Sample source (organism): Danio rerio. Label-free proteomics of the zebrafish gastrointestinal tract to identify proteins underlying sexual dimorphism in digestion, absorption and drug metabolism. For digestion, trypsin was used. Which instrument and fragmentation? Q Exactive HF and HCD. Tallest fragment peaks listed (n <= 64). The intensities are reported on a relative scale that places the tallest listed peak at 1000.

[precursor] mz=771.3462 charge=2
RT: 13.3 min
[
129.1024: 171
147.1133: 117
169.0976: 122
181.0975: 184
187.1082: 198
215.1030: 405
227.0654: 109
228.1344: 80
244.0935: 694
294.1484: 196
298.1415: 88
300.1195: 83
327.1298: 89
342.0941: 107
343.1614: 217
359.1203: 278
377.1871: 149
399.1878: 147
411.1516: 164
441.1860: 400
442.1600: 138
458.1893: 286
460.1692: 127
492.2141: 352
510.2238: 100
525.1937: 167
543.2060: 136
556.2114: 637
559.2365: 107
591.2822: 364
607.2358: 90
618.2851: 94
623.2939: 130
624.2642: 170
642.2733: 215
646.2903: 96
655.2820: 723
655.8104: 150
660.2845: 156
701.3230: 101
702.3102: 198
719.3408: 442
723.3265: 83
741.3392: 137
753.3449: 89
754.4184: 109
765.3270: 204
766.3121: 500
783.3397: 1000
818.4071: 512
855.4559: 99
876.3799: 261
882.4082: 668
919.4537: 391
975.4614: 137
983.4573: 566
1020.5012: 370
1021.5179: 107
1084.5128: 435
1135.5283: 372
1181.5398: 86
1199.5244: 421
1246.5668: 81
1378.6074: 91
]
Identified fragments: 147.1133 (y1) | 294.1484 (y2) | 441.1860 (y3) | 556.2114 (y4) | 655.2820 (y5) | 783.3397 (y6) | 882.4082 (y7) | 983.4573 (y8) | 1084.5128 (y9) | 1199.5244 (y10) | 215.1030 (b2) | 343.1614 (b3) | 458.1893 (b4) | 559.2365 (b5) | 660.2845 (b6) | 129.1024 (y1-H2O) | 377.1871 (y3-CH4SO) | 492.2141 (y4-CH4SO) | 591.2822 (y5-CH4SO) | 719.3408 (y6-CH4SO) | 765.3270 (y6-H2O) | 766.3121 (y6-NH3) | 818.4071 (y7-CH4SO) | 919.4537 (y8-CH4SO) | 1020.5012 (y9-CH4SO) | 1135.5283 (y10-CH4SO) | 642.2733 (b6-H2O) | 741.3392 (b7-H2O) | 187.1082 (a2) | 228.1344 (int VQ) | 244.0935 (int DQ) | 359.1203 (int DQD) | 460.1692 (int DQDT)
What it could be:
1) VDQDTTVQVDM[Oxidation]M[Oxidation]K - 0.99
Modified residues: oxidation on M11 and oxidation on M12 | Precursor mass error: +1.9 ppm | Intensity explained: 76% | Neutral mass: 1540.678 Da | Residues the ladder does not order: V1-D2